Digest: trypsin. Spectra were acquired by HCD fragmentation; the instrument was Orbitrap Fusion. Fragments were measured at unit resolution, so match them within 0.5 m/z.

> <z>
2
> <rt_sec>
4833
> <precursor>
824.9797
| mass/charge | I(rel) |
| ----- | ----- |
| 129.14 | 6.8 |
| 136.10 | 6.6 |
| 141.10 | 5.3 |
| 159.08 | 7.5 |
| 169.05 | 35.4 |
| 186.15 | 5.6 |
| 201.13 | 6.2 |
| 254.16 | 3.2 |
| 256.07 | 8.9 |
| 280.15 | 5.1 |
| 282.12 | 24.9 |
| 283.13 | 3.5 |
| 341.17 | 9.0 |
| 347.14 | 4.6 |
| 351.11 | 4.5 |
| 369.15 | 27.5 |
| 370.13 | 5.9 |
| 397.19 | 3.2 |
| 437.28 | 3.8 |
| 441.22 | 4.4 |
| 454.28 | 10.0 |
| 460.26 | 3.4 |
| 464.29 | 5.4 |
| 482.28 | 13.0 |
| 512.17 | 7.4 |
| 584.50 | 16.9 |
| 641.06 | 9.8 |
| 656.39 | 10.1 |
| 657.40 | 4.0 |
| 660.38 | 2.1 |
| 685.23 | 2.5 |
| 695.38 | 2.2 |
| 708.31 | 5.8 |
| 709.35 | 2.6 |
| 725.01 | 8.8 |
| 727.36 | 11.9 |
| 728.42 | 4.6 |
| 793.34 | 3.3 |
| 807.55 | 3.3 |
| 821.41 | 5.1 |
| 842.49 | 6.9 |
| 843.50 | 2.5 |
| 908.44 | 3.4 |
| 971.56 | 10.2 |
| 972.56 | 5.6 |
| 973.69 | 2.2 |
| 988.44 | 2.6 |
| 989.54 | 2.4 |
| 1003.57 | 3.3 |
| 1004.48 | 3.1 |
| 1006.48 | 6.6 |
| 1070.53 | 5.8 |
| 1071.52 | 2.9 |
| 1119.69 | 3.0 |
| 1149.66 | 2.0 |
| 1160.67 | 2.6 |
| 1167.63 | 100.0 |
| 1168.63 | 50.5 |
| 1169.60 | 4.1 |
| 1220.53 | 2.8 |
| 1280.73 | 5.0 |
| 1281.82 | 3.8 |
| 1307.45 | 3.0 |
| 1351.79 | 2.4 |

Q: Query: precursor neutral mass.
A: M = (m/z − 1.00728) × 2 = 1647.945 Da.

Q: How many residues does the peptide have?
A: Residue count: 16.

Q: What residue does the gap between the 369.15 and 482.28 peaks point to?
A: Delta = 113.13; match: leucine or isoleucine (L/I) (residue mass 113.08).

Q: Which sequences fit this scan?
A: LSPALPVEDAPVISIK [confident]

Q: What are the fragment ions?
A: 129.14 (y1-H2O+) | 201.13 (b2+) | 280.15 (b3-H2O+) | 341.17 (a4+) | 347.14 (y3+) | 351.11 (b4-H2O+) | 369.15 (b4+) | 370.13 (b4+ 13C) | 454.28 (a5+) | 460.26 (y4+) | 464.29 (b5-H2O+) | 482.28 (b5+) | 584.50 (y11++) | 641.06 (y12++) | 656.39 (y6+) | 657.40 (y6+ 13C) | 660.38 (b7-H2O+) | 725.01 (y14++) | 727.36 (y7+) | 728.42 (y7+ 13C) | 807.55 (b8+) | 842.49 (y8+) | 843.50 (y8+ 13C) | 971.56 (y9+) | 972.56 (y9+ 13C) | 1070.53 (y10+) | 1071.52 (y10+ 13C) | 1149.66 (y11-H2O+) | 1167.63 (y11+) | 1168.63 (y11+ 13C) | 1280.73 (y12+) | 1281.82 (y12+ 13C) | 1351.79 (y13+)

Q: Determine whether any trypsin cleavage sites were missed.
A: No missed sites.

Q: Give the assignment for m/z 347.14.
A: The ion at m/z 347.14 is y3+, corresponding to the last 3 residues (SIK), charge 1+.

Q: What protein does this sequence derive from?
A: Transketolase (tkt.L, Q6PAD4), residues 284 to 299.